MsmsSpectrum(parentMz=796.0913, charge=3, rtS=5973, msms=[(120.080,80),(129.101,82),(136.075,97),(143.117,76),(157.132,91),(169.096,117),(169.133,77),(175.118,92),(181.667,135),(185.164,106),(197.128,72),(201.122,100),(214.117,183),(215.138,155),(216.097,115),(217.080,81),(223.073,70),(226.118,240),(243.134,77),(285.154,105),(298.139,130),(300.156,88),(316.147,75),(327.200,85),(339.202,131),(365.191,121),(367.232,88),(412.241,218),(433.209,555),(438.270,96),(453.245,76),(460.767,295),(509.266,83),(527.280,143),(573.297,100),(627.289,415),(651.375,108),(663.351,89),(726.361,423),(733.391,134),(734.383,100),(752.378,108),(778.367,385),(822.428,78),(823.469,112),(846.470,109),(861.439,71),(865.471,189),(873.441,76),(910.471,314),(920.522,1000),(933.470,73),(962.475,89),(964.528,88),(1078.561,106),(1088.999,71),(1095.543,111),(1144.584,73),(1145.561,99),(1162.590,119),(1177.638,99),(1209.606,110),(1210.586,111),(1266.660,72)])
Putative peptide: ELGLNPQIVNVNGGAIAVGHPLGM(ox) (prob. 99%)
PTMs: oxidation on M24 | Molecular formula: C104H172N30O32S | Intensity explained: 43% | Cleavages seen: 13 of 23 | Protein match: Probable acetyl-CoA acetyltransferase (fadA4, P9WG69) | Residues: 330-353 | Species: Mycobacterium tuberculosis | Peptide ends: one end was not made by the enzyme
Peak annotations: 223.07 -> y2; 433.21 -> y4; 627.29 -> y6; 726.36 -> y7; 910.47 -> y9; 1095.54 -> y12; 1209.61 -> y13; 243.13 -> b2; 300.16 -> b3; 527.28 -> b5; 752.38 -> b7; 865.47 -> b8; 964.53 -> b9; 1177.64 -> b11; 733.39 -> y8-CH4SO; 873.44 -> y18-NH3++; 509.27 -> b5-H2O; 734.38 -> b7-H2O; 215.14 -> a2; 285.15 -> int. GLN; 327.20 -> int. IVN; 339.20 -> int. PQI; 365.19 -> int. AVGH; 438.27 -> int. PQIV; 453.25 -> int. LNPQ; 651.38 -> int. PQIVNV

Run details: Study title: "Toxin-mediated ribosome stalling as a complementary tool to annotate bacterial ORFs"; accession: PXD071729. The sample is from Mycobacterium tuberculosis H37Rv. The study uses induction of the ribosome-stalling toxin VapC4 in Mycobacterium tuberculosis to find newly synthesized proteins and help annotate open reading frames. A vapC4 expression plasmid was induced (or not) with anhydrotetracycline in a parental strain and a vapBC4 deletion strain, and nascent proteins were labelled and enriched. The protease here was trypsin. The instrument used was Orbitrap Eclipse.